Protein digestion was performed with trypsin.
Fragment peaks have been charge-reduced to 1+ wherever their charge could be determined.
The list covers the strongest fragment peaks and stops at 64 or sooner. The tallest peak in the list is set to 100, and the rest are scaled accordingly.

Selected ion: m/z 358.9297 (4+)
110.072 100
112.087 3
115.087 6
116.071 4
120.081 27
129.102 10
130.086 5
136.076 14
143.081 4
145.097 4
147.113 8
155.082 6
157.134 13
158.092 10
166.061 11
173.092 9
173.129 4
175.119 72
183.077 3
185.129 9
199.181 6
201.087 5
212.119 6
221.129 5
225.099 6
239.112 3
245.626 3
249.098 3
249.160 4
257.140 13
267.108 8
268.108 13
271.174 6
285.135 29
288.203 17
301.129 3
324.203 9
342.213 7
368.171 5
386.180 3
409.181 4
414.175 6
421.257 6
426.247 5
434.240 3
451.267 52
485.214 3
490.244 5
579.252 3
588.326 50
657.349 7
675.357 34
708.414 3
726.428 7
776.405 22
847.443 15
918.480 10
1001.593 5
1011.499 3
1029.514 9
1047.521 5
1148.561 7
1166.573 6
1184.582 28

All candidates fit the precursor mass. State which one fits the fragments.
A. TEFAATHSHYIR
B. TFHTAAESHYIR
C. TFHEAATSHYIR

Answer: C

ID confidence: 99%
Fragment ions:
m/z 110.072: imm. H
m/z 175.119: y1
m/z 451.267: y3
m/z 588.326: y4
m/z 675.357: y5
m/z 285.135: int FH
m/z 1184.582: y10
m/z 120.081: imm. F
m/z 776.405: y6
m/z 288.203: y2
m/z 847.443: y7
m/z 136.076: imm. Y
m/z 257.140: int FH-CO
m/z 918.480: y8
m/z 158.092: y1-NH3
m/z 1029.514: y9-H2O
m/z 173.092: int AT
m/z 267.108: int HE
m/z 657.349: y5-H2O
m/z 1166.573: y10-H2O
m/z 225.099: int SH
m/z 115.087: int AA-CO
m/z 155.082: int AT-H2O
m/z 414.175: int FHE
m/z 271.174: y2-NH3
m/z 368.171: b3-H2O
m/z 1047.521: y9
m/z 221.129: a2
m/z 201.087: int EA
m/z 143.081: int AA
m/z 145.097: int AT-CO
m/z 409.181: int HEAA
m/z 183.077: int EA-H2O
m/z 386.180: b3
m/z 239.112: int HE-CO
m/z 434.240: y3-NH3
m/z 485.214: int FHEA
m/z 301.129: int HY
m/z 112.087: imm. R-NH3
m/z 249.098: int HE-H2O